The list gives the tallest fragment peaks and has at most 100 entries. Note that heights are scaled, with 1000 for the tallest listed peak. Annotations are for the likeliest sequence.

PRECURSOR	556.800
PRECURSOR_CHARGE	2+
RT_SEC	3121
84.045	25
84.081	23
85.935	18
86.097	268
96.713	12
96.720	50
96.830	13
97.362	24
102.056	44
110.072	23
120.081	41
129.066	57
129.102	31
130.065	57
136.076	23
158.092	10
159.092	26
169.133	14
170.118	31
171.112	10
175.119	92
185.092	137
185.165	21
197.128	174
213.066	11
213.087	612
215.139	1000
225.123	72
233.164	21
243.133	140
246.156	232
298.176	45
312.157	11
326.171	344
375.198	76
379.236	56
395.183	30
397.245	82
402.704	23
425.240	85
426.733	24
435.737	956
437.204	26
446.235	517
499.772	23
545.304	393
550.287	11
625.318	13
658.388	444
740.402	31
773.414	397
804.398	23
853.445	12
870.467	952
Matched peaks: {"175.12": "y1 +R", "246.16": "y2 +A", "375.20": "y3 +E", "446.24": "y4 +A", "545.30": "y5 +V", "658.39": "y6 +L", "773.41": "y7 +D", "870.47": "y8 +P", "435.74": "y8(2+)", "243.13": "b2 +EI", "158.09": "y1-17", "853.45": "y8-17", "426.73": "y8-18(2+)", "225.12": "b2-18", "437.20": "b4-18", "550.29": "b5-18", "102.06": "a1", "215.14": "a2", "171.11": "int(VA)", "185.09": "int(PD-28)", "213.09": "int(PD)", "326.17": "int(IPD)", "425.24": "int(PDLV)", "625.32": "int(PDLVAE)", "84.05": "imm E-18", "86.10": "imm L/I"}
Putative IDs:
* EIPDLVAEAR 99%
PTMs: none | Molecular formula: C48H81N13O17 | Calculated mass: 1111.5873 Da | Matched intensity: 87% | Bond coverage: 8 of 9 | Source protein: Large ribosomal subunit protein bL25 (rplY, A1B9E9) | Position in protein: 4-13 | Protein's organism: Paracoccus denitrificans | Order not shown by the fragments: E1-I2

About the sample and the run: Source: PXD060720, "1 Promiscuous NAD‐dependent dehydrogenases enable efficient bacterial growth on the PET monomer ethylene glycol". This one is from Paracoccus denitrificans SD1. The study asks which enzymes let Paracoccus denitrificans grow on the PET monomer ethylene glycol. Label-free whole-cell proteomics compared cells grown on ethylene glycol with cells grown on glyoxylate, and also profiled laboratory-evolved strains grown on ethylene glycol. Cell pellets lysed in detergent with heat and sonication, reduced (TCEP), alkylated (iodoacetamide), SP3 cleanup and tryptic digest, C18 desalting; nanoLC C18 reversed-phase, Orbitrap, data-independent acquisition. Recorded for this sample: material: cells. Digested with trypsin. Tandem mass spectra were obtained on Orbitrap Exploris 480 by means of HCD fragmentation.